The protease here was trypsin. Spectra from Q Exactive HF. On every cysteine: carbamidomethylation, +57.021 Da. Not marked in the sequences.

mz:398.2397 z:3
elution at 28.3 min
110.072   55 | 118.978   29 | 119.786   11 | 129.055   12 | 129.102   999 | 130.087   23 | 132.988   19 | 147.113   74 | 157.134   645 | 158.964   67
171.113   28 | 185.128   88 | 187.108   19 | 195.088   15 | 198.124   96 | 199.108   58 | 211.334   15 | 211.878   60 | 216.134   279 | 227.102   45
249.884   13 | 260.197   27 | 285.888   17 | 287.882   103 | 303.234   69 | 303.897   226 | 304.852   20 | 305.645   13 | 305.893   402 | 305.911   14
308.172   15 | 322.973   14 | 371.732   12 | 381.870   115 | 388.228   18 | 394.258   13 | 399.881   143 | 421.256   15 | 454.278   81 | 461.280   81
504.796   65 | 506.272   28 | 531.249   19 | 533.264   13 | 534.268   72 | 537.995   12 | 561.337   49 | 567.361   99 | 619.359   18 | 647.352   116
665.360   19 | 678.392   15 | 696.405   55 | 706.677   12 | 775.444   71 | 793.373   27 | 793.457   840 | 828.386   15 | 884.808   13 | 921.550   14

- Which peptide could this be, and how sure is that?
  ALSKPELGHLK, 0.99

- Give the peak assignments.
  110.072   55 imm H | 118.978   29 unknown | 119.786   11 unknown | 129.055   12 unknown | 129.102   999 y1-H2O | 130.087   23 y1-NH3 | 132.988   19 unknown | 147.113   74 y1 | 157.134   645 a2 | 158.964   67 unknown
171.113   28 internal-LG | 185.128   88 b2 | 187.108   19 unknown | 195.088   15 internal-GH | 198.124   96 internal-SK-H2O | 199.108   58 internal-PE-CO | 211.334   15 unknown | 211.878   60 unknown | 216.134   279 internal-SK | 227.102   45 internal-PE
249.884   13 unknown | 260.197   27 y2 | 285.888   17 unknown | 287.882   103 unknown | 303.234   69 unknown | 303.897   226 unknown | 304.852   20 unknown | 305.645   13 unknown | 305.893   402 unknown | 305.911   14 unknown
308.172   15 internal-LGH | 322.973   14 unknown | 371.732   12 unknown | 381.870   115 unknown | 388.228   18 y7-H2O(2+) | 394.258   13 unknown | 399.881   143 unknown | 421.256   15 internal-LGHL | 454.278   81 y4 | 461.280   81 y8(2+)
504.796   65 y9(2+) | 506.272   28 unknown | 531.249   19 unknown | 533.264   13 unknown | 534.268   72 internal-PELGH | 537.995   12 unknown | 561.337   49 y10(2+) | 567.361   99 y5 | 619.359   18 unknown | 647.352   116 internal-PELGHL
665.360   19 unknown | 678.392   15 y6-H2O | 696.405   55 y6 | 706.677   12 unknown | 775.444   71 y7-H2O | 793.373   27 unknown | 793.457   840 y7 | 828.386   15 unknown | 884.808   13 unknown | 921.550   14 y8

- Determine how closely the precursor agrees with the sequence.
  From the calculated m/z, 398.2398, an error of -0.2 ppm follows.

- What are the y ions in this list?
  y1, y2, y4, y5, y6, y7, y8, y9 and y10.

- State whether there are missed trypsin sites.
  Count: 0.

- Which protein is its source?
  Large ribosomal subunit protein uL3 (rplC, P73320), residues 61 to 71.